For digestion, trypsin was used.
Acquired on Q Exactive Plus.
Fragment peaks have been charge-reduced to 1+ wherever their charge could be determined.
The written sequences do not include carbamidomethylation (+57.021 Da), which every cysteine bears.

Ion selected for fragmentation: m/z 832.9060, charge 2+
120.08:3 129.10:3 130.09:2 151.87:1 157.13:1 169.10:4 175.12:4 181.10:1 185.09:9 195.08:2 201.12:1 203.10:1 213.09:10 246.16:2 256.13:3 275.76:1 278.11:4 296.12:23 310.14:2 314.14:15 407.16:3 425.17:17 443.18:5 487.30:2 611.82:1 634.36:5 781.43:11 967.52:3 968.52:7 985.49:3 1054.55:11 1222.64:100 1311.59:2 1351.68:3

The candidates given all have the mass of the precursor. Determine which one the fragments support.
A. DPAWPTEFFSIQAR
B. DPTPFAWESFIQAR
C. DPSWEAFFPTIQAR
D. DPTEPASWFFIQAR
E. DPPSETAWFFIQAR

Best fit: D

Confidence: 99%
Labelled peaks: {"y1": 175.12, "y2": 246.16, "y4": 487.30, "y5": 634.36, "y6": 781.43, "y7": 967.52, "y8": 1054.55, "y10": 1222.64, "y10(2+)": 611.82, "y11": 1351.68, "b2": 213.09, "b3": 314.14, "b4": 443.18, "b2-H2O": 195.08, "b3-H2O": 296.12, "b4-H2O": 425.17, "a2": 185.09, "internal PA": 169.10, "internal PAS": 256.13, "imm(F)": 120.08}